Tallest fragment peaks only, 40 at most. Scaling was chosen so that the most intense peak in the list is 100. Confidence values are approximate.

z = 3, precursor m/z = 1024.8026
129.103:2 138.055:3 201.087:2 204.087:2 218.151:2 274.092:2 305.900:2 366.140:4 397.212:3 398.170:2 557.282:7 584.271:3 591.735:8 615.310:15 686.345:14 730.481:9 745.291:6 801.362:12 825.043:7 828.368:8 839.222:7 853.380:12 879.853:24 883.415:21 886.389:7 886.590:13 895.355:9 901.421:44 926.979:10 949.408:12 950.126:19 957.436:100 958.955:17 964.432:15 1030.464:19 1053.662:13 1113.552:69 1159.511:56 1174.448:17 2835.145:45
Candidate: EALTGEDKADEPPSSSSEEPSKDAPANDAK, 0.90
Molecular formula: C125H198N34O56 | Calculated mass: 3071.3691 Da | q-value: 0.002 | Protein: Uncharacterized protein (BN1205_063510, B9Q6X0)
Peak annotations: 129.103 [y1-H2O+]; 201.087 [b2+]; 218.151 [y2+]; 397.212 [b4-H2O+]; 557.282 [y11++]; 615.310 [y6+]; 686.345 [y7+]; 801.362 [y8+]; 957.436 [y19++]; 1030.464 [b10+]; 1113.552 [y11+]; 1159.511 [b11+]

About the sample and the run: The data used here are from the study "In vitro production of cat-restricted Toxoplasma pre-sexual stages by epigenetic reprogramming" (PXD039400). The study covers Homo sapiens and Toxoplasma gondii RH. Peptides were generated by digestion with trypsin. Instrument for these spectra: Q Exactive HF.